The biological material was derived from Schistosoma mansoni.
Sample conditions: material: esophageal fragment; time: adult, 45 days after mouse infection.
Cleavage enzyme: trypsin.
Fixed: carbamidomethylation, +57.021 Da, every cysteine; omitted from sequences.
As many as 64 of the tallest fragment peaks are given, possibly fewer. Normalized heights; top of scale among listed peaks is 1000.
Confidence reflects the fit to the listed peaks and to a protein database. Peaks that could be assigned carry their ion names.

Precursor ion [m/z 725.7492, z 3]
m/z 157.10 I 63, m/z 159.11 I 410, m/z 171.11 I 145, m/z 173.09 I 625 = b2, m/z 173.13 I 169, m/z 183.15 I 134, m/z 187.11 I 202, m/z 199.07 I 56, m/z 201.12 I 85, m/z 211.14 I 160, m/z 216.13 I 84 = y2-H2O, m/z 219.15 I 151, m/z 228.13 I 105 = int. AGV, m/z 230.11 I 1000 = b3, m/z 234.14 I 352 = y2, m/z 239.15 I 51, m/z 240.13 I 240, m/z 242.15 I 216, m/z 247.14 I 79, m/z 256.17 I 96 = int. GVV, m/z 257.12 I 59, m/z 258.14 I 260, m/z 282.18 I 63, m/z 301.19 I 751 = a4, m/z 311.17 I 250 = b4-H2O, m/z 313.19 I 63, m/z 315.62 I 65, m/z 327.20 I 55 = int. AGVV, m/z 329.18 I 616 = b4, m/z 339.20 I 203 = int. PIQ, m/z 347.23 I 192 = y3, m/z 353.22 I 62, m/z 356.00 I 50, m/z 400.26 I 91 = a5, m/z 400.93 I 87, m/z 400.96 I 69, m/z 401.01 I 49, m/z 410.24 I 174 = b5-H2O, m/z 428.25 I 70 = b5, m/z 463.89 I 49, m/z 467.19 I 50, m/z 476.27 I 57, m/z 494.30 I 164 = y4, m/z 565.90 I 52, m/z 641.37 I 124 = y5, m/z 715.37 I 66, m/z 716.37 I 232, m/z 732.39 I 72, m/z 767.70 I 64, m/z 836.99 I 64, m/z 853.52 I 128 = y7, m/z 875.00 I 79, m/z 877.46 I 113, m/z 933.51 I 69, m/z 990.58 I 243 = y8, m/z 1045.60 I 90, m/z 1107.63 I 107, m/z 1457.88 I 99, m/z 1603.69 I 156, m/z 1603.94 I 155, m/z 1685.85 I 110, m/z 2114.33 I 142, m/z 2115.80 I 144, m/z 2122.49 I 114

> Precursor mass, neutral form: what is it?
Multiplying (m/z − 1.00728) by 3 gives a neutral mass of 2174.226 Da.

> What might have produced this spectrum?
TAGVVFGSPIQKHIVFFLSK
P(correct): 99%
Probably mixed in: SVAAVAVTDSEGSQLKPLVISIQQSIEK (4+, m/z 725.15): b2 (187.11); b3 (258.14); y4 (476.27); y6 (732.39); y9 (1045.60)